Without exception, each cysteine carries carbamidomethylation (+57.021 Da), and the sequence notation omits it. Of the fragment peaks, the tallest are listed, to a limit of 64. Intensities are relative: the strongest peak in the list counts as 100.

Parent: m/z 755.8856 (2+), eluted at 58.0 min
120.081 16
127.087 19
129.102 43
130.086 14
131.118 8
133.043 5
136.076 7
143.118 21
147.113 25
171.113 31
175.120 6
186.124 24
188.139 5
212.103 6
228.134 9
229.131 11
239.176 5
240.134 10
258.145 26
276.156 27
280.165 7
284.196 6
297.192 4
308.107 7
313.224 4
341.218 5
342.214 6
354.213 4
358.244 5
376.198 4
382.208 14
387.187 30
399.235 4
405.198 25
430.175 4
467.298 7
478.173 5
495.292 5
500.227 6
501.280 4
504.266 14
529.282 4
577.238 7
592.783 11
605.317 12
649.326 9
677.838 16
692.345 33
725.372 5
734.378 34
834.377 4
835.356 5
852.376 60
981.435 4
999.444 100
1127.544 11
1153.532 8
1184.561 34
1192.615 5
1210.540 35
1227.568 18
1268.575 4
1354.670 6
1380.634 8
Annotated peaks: -
Rank 1: unassigned
Precursor neutral mass: 1509.757 Da

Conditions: The sample derives from Dreissena polymorpha. Enzyme: trypsin. Data were collected on Q Exactive.